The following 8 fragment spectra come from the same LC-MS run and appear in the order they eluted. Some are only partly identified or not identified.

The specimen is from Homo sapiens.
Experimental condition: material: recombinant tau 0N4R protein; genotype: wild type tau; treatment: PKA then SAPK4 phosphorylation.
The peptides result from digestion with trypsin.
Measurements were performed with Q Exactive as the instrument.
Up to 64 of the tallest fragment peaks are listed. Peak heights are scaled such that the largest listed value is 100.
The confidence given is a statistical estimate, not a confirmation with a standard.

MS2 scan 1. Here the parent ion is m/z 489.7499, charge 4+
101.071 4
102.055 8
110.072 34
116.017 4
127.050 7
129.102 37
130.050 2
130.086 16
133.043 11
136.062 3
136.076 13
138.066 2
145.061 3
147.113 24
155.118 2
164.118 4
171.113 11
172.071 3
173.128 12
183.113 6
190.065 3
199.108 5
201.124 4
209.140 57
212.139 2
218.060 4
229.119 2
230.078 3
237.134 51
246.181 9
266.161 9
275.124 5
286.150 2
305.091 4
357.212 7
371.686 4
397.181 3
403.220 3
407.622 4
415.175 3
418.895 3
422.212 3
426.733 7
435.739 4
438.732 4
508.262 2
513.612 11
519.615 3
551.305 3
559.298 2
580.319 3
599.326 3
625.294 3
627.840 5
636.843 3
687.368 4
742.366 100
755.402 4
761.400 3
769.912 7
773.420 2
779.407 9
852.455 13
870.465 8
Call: unknown

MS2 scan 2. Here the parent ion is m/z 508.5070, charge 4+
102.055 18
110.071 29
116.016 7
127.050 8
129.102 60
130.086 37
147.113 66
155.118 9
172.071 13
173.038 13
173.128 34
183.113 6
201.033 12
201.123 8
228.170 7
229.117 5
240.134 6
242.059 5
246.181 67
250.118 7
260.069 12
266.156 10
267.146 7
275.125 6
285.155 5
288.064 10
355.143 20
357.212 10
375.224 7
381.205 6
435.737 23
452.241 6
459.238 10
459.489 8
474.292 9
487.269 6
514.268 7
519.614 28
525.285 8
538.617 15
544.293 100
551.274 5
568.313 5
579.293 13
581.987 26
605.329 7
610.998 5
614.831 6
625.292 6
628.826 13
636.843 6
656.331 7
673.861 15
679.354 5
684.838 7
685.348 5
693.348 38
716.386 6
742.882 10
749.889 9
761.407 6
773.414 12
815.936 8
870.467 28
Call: C(+57.02)GSLGNIH(+57.02)HKPGGGQVEVK
How sure: 0.15
Could also be: (+57.02)-C(+57.02)GSLGNIHHKPGGGQVEVK (0.15); none of these (0.70)
Matched peaks for the leading candidate: imm. E = 102.055 | imm. H = 110.071 | y1-H2O = 129.102 | y1-NH3 = 130.086 | y1 = 147.113 | internal-GGG = 172.071 | y2-H2O = 228.170 | y2 = 246.181 | internal-LGN = 285.155 | y3-H2O = 357.212 | y3 = 375.224 | y9++ = 435.737 | y4 = 474.292 | y14+++ = 519.614 | y15+++ = 538.617 | y11++ = 568.313 | y17+++ = 605.329 | y7 = 716.386 | y8 = 773.414 | y9 = 870.467

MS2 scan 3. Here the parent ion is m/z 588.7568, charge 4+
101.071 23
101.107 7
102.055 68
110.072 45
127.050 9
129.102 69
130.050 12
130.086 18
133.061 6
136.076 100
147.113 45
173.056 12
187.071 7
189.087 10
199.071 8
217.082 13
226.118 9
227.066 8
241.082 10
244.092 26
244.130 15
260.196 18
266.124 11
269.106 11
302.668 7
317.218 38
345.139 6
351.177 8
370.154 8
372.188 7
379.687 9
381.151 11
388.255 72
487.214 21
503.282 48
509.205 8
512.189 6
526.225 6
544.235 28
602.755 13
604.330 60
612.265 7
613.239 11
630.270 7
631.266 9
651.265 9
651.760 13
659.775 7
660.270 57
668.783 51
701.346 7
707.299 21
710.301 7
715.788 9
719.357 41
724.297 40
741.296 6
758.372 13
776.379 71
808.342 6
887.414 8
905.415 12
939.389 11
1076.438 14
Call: not identified

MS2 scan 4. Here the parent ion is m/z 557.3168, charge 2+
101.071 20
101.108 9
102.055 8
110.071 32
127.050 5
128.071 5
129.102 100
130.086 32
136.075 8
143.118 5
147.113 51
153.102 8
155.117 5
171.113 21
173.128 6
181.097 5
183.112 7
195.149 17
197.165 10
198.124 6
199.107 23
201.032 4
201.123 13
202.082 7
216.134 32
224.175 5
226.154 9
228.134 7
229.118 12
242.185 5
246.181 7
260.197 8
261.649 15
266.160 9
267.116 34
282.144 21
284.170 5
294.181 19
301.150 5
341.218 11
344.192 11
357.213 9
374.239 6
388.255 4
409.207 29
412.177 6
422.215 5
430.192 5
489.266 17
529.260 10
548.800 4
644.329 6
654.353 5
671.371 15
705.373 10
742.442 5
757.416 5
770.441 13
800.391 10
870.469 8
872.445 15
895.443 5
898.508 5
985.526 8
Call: KLDLSNVQS(-18.01)K
How sure: 0.90
Modifications: dehydration on S9 | Chemical formula: C48H84N14O16 | Error: +0.1 ppm
Matched peaks: imm. Q = 101.071 | a1 = 101.108 | y1-H2O = 129.102 | y1-NH3 = 130.086 | y1 = 147.113 | y2-H2O = 198.124 | y2-NH3 = 199.107 | y2 = 216.134 | b2-H2O = 224.175 | b2 = 242.185 | internal-SNV = 301.150 | y3 = 344.192 | b3 = 357.213 | internal-DLSN = 430.192 | prec-NH3++ = 548.800 | y6 = 644.329 | b6-NH3 = 654.353 | b6 = 671.371 | a7 = 742.442 | y7 = 757.416 | b7 = 770.441 | y8 = 872.445 | b8 = 898.508 | y9 = 985.526

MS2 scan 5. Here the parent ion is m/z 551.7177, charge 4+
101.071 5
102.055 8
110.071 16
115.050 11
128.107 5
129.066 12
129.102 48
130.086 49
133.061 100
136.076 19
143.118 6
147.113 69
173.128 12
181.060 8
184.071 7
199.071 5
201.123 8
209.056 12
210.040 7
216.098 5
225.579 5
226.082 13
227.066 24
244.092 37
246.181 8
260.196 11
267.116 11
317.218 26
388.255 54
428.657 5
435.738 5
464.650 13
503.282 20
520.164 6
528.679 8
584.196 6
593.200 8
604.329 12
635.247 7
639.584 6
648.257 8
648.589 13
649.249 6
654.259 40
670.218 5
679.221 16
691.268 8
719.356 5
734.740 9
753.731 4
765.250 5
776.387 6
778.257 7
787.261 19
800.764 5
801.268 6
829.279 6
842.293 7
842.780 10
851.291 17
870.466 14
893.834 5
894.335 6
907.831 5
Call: no confident match

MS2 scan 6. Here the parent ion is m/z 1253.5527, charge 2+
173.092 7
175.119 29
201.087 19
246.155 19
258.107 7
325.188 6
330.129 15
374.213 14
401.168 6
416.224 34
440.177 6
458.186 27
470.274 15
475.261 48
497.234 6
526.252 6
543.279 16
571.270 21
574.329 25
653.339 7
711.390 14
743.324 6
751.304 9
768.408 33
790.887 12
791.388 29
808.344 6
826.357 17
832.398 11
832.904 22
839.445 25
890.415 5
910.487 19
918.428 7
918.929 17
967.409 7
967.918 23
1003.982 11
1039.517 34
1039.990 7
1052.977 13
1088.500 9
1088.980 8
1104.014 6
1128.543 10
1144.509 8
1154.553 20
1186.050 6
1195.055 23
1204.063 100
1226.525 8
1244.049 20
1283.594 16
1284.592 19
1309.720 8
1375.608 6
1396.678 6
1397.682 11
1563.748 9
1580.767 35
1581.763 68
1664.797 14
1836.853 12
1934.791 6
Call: AEEAGIGDT(+79.97)PSLEDEAAGHVTQAR via the M+2 peak
How sure: 0.99
Modifications: phosphorylation on T9 | Chemical formula: C99H159N30O44P
Matched peaks: a2 = 173.092 | y1 = 175.119 | b2 = 201.087 | y2 = 246.155 | internal-EAG = 258.107 | b3 = 330.129 | y3 = 374.213 | b4 = 401.168 | b5-H2O = 440.177 | b5 = 458.186 | y4 = 475.261 | a6 = 543.279 | b6 = 571.270 | y5 = 574.329 | y6 = 711.390 | b8 = 743.324 | y7 = 768.408 | y15++ = 790.887 | y15++ iso1 = 791.388 | b9-H3PO4 = 826.357 | y16-H3PO4++ = 832.398 | y16-H3PO4++ iso1 = 832.904 | y8 = 839.445 | y9 = 910.487 | y18-H3PO4++ = 918.428 | y18-H3PO4++ iso1 = 918.929 | y18++ = 967.409 | y18++ iso1 = 967.918 | y10 = 1039.517 | y11 = 1154.553 | y12 = 1283.594 | y12 iso1 = 1284.592 | y13 = 1396.678 | y13 iso1 = 1397.682 | y15-NH3 = 1563.748 | y15 = 1580.767 | y15 iso1 = 1581.763

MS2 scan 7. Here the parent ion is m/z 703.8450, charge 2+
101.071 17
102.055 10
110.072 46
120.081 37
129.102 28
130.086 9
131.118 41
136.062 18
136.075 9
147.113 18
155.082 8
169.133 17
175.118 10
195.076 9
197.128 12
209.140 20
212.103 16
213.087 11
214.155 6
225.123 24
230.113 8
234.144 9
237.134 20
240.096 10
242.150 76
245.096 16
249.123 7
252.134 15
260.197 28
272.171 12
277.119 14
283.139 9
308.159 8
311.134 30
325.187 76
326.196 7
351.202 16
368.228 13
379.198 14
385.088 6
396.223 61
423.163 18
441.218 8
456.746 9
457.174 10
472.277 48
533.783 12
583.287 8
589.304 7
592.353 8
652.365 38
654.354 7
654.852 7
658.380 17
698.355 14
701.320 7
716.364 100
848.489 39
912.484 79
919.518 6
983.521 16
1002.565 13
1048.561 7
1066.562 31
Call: LQT(+79.97)APVPM(+15.99)PDLK via the M+1 peak
How sure: 0.95
Modifications: phosphorylation on T3 and oxidation on M8 | Chemical formula: C59H101N14O21PS
Matched peaks: imm. Q = 101.071 | y1-H2O = 129.102 | y1-NH3 = 130.086 | y1 = 147.113 | internal-PV-CO = 169.133 | internal-PV = 197.128 | internal-PD = 213.087 | a2 = 214.155 | b2-NH3 = 225.123 | b2 = 242.150 | internal-PM(+15.99) = 245.096 | y2 = 260.197 | b3-H3PO4 = 325.187 | b4-H3PO4 = 396.223 | b3 = 423.163 | internal-PVPM(+15.99) = 441.218 | y8++ = 456.746 | internal-PM(+15.99)PD = 457.174 | y4 = 472.277 | y10-H3PO4++ = 533.783 | y6-CH4SO = 652.365 | prec-H3PO4++ = 654.354 | prec-H3PO4++ iso1 = 654.852 | y6-H2O = 698.355 | y6 = 716.364 | y8-CH4SO = 848.489 | y8 = 912.484 | y9-CH4SO = 919.518 | y9 = 983.521 | y10-H3PO4 = 1066.562

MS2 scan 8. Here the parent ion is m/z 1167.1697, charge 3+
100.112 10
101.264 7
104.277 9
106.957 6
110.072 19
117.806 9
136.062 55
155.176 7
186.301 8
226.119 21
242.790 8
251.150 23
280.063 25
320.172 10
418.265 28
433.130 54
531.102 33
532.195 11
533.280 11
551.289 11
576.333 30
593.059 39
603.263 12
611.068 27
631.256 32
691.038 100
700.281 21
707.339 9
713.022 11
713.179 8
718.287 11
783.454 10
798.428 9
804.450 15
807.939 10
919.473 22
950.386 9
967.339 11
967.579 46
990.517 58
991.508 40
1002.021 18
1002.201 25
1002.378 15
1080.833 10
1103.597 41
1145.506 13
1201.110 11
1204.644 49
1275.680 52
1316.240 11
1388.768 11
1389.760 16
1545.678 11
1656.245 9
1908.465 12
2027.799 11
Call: HLS(+79.97)NVSSTGS(+79.97)IDM(+15.99)VDS(+79.97)PQLATLADEVSASLAK
How sure: 0.30
Could also be: HLS(+79.97)NVSST(+79.97)GSIDM(+15.99)VDS(+79.97)PQLATLADEVSASLAK (0.25); HLS(+79.97)NVS(+79.97)STGSIDM(+15.99)VDS(+79.97)PQLATLADEVSASLAK (0.15); HLS(+79.97)NVSS(+79.97)TGSIDM(+15.99)VDS(+79.97)PQLATLADEVSASLAK (0.15)
Matched peaks for the leading candidate: imm. H = 110.072 | b2 = 251.150 | b3-H3PO4 = 320.172 | y4 = 418.265 | b4 = 532.195 | b5-H3PO4 = 533.280 | y6 = 576.333 | a5 = 603.263 | b5 = 631.256 | b6-H2O = 700.281 | b7-H3PO4 = 707.339 | b6 = 718.287 | y16-H2O++ = 798.428 | y8 = 804.450 | y9 = 919.473 | y10 = 990.517 | y11 = 1103.597 | b11-H3PO4 = 1145.506 | y12 = 1204.644 | y13 = 1275.680 | y14 = 1388.768 | y14 iso1 = 1389.760